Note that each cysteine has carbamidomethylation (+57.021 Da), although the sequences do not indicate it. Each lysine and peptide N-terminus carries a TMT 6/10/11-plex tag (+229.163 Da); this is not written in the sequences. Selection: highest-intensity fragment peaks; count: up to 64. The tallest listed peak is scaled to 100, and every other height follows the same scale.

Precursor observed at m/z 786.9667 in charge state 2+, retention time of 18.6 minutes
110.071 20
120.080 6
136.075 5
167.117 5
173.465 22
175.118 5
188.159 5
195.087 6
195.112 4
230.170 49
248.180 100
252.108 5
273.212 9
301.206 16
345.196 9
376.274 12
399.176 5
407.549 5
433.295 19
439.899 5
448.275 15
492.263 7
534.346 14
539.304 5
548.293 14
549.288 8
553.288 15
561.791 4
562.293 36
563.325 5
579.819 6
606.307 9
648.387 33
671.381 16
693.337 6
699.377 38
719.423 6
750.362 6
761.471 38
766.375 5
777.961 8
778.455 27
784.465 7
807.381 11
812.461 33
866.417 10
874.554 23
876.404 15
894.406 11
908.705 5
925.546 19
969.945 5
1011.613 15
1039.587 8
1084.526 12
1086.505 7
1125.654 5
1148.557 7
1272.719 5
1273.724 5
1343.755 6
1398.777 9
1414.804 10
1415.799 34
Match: AFNHLINTGK
Probability correct: 0.99
Other possibilities: none in contention
Modifications: only the fixed ones
Chemical formula: C66[13C]8H119N17[15N]2O18
Precursor error: -0.1 ppm
Matched intensity: 50%
Cleavages seen: 9 of 9
Taxon: Chaetomium thermophilum
Neutral mass: 1571.919 Da
Stretches of unproven order: none
Fragment annotation: [(110.071, "H immonium"), (120.080, "F immonium"), (230.170, "whole tag"), (252.108, "internal-NH"), (273.212, "a1"), (301.206, "b1"), (376.274, "y1"), (399.176, "internal-FNH"), (433.295, "y2"), (448.275, "b2"), (534.346, "y3"), (648.387, "y4"), (671.381, "a4"), (699.377, "b4"), (761.471, "y5"), (777.961, "parent-H2O++"), (778.455, "parent-NH3++"), (784.465, "a5"), (812.461, "b5"), (874.554, "y6"), (925.546, "b6"), (1011.613, "y7"), (1039.587, "b7"), (1125.654, "y8"), (1272.719, "y9"), (1273.724, "y9 13C")]

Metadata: The sample was sourced from Thermochaetoides thermophila. Sample conditions: strain: CGMCC 3.17990; material: mycelium; medium: CCM medium; time: 3 days growth; temperature: 30, 50 and 55 °C mixed in one TMT set; fraction: 9. The proteins had been digested by trypsin. Acquired on Q Exactive Plus with HCD.